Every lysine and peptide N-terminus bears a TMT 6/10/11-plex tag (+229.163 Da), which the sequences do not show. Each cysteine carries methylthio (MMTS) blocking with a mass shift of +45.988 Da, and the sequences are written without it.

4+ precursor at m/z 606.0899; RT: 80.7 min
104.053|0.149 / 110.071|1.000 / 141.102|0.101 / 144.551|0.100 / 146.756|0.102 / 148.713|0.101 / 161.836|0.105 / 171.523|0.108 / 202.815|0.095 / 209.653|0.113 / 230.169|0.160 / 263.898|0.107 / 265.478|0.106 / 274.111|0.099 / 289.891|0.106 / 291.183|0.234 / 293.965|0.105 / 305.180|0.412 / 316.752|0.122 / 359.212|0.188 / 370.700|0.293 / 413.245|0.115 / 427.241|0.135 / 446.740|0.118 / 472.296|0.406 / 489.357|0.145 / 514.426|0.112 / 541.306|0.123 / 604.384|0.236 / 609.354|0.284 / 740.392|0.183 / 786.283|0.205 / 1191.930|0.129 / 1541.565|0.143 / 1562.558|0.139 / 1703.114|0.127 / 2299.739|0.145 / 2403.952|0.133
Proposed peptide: ELHMIIM(ox)LPDEHIDLK (90%)
Formula: C103[13C]8H183N23[15N]2O30S2
Mass error: +3.8 ppm
Cleavages seen: 7 of 15
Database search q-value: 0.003
Measured neutral mass: 2420.330 Da
Matched peaks: 489.357 = y2, 604.384 = y3, 359.212 = b1, 472.296 = b2, 609.354 = b3, 305.180 = b3++, 740.392 = b4, 370.700 = b4++, 427.241 = b5++, 104.053 = imm M, 110.071 = imm H, 230.169 = cleaved tag

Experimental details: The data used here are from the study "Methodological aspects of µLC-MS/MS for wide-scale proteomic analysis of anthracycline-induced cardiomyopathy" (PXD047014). Derived from Oryctolagus cuniculus. Proteins were subjected to digestion with trypsin. Acquisition details: instrument Q Exactive, fragmentation HCD.